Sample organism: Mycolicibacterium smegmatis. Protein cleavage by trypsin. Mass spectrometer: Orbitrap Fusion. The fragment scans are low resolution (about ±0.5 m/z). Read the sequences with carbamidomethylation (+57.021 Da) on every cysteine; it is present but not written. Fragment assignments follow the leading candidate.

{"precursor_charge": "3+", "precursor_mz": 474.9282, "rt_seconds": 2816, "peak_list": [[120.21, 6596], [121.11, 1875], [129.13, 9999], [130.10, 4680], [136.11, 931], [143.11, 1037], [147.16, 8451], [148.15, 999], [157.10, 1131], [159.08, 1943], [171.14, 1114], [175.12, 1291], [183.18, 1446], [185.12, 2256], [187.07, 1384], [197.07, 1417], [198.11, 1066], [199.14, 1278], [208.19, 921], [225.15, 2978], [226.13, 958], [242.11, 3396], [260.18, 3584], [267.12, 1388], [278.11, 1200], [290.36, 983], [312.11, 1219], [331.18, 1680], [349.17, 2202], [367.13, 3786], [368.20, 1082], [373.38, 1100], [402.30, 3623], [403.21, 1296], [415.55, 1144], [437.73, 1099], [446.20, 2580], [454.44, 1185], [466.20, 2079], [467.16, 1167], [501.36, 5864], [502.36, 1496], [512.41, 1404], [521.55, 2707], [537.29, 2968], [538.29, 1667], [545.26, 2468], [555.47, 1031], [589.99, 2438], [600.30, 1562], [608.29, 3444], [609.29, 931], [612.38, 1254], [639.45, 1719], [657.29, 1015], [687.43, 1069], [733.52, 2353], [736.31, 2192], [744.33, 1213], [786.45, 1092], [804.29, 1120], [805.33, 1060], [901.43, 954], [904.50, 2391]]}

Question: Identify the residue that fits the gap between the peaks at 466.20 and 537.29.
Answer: With a residue mass of 71.04, alanine (A) matches the gap of 71.09.

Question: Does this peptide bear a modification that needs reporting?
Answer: Negative.

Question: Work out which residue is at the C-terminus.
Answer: Lysine (K)

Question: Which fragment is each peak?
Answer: 129.13 -> y1-H2O+; 147.16 -> y1+; 242.11 -> y2-H2O+; 260.18 -> y2+; 331.18 -> y3+ or b7-H2O++; 349.17 -> b3-H2O+; 367.13 -> b3+; 368.20 -> b3+ M+1; 402.30 -> y4+; 403.21 -> y4+ M+1; 466.20 -> b4+; 501.36 -> y5+; 502.36 -> y5+ M+1; 537.29 -> b5+; 600.30 -> y6+; 608.29 -> b6+; 609.29 -> b6+ M+1; 687.43 -> y7+; 736.31 -> b8+

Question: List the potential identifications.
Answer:
1. DNHVAAAGSVVAALK (secure, 99%)

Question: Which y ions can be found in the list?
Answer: y1, y2, y4, y5, y6 and y7.

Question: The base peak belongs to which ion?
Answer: m/z: 129.13 | Ion: y1-H2O+ | Description: the last residue (K), charge 1+ after loss of water